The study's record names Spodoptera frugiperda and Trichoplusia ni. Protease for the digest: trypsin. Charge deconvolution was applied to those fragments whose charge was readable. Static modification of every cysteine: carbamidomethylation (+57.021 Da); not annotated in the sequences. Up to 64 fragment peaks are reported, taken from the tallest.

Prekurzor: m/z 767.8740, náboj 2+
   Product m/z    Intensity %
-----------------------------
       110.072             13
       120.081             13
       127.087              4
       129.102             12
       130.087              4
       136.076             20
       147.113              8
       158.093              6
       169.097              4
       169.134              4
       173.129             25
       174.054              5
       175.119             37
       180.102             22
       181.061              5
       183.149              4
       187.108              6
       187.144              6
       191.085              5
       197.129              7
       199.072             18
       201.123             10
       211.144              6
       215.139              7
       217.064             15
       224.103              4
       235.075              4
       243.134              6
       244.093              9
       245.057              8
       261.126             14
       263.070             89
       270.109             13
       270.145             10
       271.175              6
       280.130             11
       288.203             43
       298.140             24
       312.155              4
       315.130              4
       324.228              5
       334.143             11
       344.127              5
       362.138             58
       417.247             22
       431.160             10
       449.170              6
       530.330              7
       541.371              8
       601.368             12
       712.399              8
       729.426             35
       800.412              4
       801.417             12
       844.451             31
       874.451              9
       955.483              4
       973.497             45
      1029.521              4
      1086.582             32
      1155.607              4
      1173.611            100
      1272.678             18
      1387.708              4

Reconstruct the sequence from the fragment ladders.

Precursor m/z 767.8740, charge 2+, neutral mass 1533.733 Da.

The y series is read from the C-terminus and starts from water plus a proton (19.018):
y1 175.119: +156.101 = R
y2 288.203: +113.084 = L/I
y3 417.247: +129.044 = E
y4 530.330: +113.083 = L/I
y5 601.368: +71.038 = A
y6 729.426: +128.058 = Q
y7 844.451: +115.025 = D
y8 973.497: +129.046 = E
y9 1086.582: +113.085 = L/I
y10 1173.611: +87.029 = S
y11 1272.678: +99.067 = V
y12 1387.708: +115.030 = D
Whole peptide (MH+) minus the last y ion: 147.03 = M(+15.99)

In the b series, reading runs from the N-terminus and begins at a proton (1.007):
b2 263.070: +262.063 = a gap (could be D + M(+15.99), or M + M, in either order)
b3 362.138: +99.068 = V
b4 449.170: +87.032 = S

Spectrum assigned to M(ox)DVSLEDQALELR (calc. 1533.734 Da). The steps do not tell L from I, so the letters chosen there are not shown by the ladders.

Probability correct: 99%
Identified fragments: 1173.611 [y10], 263.070 [b2], 362.138 [b3], 973.497 [y8], 288.203 [y2], 175.119 [y1], 729.426 [y6], 1086.582 [y9], 844.451 [y7], 173.129 [int. SL-CO], 298.140 [b3-CH4SO], 417.247 [y3], 1272.678 [y11], 199.072 [b2-CH4SO], 601.368 [y5], 334.143 [a3], 431.160 [b4-H2O], 201.123 [int. SL], 244.093 [int. DQ], 245.057 [b2-H2O], 712.399 [y6-NH3], 215.139 [int. LE-CO], 530.330 [y4], 271.175 [y2-NH3], 158.093 [y1-NH3], 449.170 [b4], 243.134 [int. LE], 187.108 [int. VS], 344.127 [b3-H2O], 235.075 [a2], 955.483 [y8-H2O], 169.097 [int. VS-H2O], 1155.607 [y10-H2O], 1387.708 [y12], 315.130 [int. DQA]